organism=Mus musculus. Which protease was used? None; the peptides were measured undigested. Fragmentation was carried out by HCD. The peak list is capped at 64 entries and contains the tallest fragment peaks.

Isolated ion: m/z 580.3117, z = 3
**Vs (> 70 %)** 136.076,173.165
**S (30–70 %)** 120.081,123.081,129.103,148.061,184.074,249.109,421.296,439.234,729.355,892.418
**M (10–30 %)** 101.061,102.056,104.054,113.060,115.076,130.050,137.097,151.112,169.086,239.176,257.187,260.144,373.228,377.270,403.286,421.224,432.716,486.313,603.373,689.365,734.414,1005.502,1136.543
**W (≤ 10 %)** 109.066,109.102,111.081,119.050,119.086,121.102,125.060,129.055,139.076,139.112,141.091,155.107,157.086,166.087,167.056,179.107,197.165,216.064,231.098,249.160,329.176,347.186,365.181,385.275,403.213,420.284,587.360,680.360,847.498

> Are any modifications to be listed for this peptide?
The answer is no.

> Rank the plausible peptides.
AGRDLTDYLMKILTE (prob. 99%)

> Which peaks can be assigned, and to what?
102.056 → imm(E)
104.054 → imm(M)
130.050 → y1-H2O
136.076 → imm(Y)
148.061 → y1
231.098 → y2-H2O
249.109 → y2
365.181 → b7 2+
373.228 → internal-LMK
486.313 → internal-LMKI
603.373 → y5
680.360 → b12-H2O 2+
689.365 → b12 2+
729.355 → b7
734.414 → y6
847.498 → y7
892.418 → b8
1005.502 → b9
1136.543 → b10